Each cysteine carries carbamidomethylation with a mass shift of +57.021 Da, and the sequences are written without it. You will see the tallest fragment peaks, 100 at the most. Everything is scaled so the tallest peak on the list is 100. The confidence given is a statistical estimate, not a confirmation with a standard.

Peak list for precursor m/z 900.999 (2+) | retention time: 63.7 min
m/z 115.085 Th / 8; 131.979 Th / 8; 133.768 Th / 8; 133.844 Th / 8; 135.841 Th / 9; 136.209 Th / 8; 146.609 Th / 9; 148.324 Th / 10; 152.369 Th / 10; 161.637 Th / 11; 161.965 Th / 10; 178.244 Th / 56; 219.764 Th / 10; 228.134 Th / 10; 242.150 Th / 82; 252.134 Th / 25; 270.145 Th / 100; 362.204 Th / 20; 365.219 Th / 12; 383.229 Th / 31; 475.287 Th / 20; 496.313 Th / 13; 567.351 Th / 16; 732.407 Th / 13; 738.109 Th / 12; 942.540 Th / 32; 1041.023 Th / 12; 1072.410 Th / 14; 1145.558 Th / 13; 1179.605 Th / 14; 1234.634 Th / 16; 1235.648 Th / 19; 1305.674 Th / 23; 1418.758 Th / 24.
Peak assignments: 362.204 y4+, 475.287 y5+, 732.407 y7+, 942.540 y9+, 1234.634 y11+, 1305.674 y12+, 1418.758 y13+, 270.145 b2+, 383.229 b3+, 496.313 b4+, 567.351 b5+, 252.134 b2-H2O+, 365.219 b3-H2O+, 242.150 a2+, 1235.648 y11+ isotope
Interpretation: (ac)-NIILAYEPIWAIGTGK
Confidence: 80%
Not ruled out: another sequence or form 20%

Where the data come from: Material from Prevotella intermedia ATCC 25611 = DSM 20706 was analysed. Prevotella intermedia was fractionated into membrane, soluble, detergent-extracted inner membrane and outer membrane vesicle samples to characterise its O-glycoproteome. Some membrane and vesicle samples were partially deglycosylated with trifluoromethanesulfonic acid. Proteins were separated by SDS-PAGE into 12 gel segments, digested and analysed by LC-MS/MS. Recorded for this sample: strain: ATCC 25611. The digestion used trypsin. Measured on Orbitrap Fusion Lumos (HCD).